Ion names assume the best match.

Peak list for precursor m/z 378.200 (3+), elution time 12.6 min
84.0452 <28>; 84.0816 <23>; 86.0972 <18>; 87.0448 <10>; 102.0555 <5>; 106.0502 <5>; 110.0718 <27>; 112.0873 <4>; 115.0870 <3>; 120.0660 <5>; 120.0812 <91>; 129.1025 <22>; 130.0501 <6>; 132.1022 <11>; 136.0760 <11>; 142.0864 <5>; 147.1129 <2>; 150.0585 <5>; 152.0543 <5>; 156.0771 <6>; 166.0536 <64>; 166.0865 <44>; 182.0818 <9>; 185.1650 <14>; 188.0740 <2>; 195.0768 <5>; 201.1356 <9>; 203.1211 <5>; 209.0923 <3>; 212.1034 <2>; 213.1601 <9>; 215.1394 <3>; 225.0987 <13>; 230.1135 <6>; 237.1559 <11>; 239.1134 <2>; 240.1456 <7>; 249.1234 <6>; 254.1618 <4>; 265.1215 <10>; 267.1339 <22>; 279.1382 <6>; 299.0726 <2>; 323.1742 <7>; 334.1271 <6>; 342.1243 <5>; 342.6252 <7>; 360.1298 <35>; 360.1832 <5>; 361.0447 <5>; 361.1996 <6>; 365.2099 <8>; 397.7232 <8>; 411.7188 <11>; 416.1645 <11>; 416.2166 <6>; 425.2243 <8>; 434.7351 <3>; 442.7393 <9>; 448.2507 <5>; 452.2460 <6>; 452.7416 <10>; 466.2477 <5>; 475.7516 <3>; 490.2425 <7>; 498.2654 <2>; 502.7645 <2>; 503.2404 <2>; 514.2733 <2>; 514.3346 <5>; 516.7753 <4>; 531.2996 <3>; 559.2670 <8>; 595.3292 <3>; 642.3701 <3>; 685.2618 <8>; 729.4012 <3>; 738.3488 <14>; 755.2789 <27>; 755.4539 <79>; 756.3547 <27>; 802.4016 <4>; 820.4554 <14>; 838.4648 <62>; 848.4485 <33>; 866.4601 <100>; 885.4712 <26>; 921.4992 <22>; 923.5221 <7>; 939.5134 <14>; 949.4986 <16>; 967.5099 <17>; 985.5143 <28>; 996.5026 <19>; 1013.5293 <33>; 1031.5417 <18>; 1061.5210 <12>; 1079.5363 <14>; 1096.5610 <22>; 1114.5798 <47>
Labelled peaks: 84.0452 = imm Q-NH3; 84.0816 = imm K-NH3; 110.0718 = imm H; 112.0873 = imm R-NH3; 120.0812 = imm F; 166.0865 = y1; 212.1034 = b2-H2O; 230.1135 = b2; 249.1234 = y2-H2O; 267.1339 = y2; 425.2243 = b7-NH3^2; 452.2460 = y7^2; 514.2733 = b4; 642.3701 = b5; 729.4012 = b6; 838.4648 = a7; 848.4485 = b7-H2O; 866.4601 = b7; 885.4712 = y7-H2O; 939.5134 = a8; 949.4986 = b8-H2O; 967.5099 = b8; 1013.5293 = y8-H2O; 1031.5417 = y8
Interpretation: TQRQKSHTF (99%)
Formula: C48H77N17O15; Intensity explained: 42%; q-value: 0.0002; Protein match: Nuclear receptor coactivator 3 (NCOA3, Q9Y6Q9); Position in protein: 187-195; Organism: Homo sapiens; Neutral mass: 1131.578 Da

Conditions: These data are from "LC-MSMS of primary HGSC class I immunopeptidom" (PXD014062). The material is from Homo sapiens. Conditions of this sample: material: ovarian tumor tissue; clinical group: high-grade serous ovarian carcinoma; extract: MHC class I immunoprecipitated peptides (W6/32). These are peptides measured without any protease digest. Mass spectrometer used: Q Exactive HF.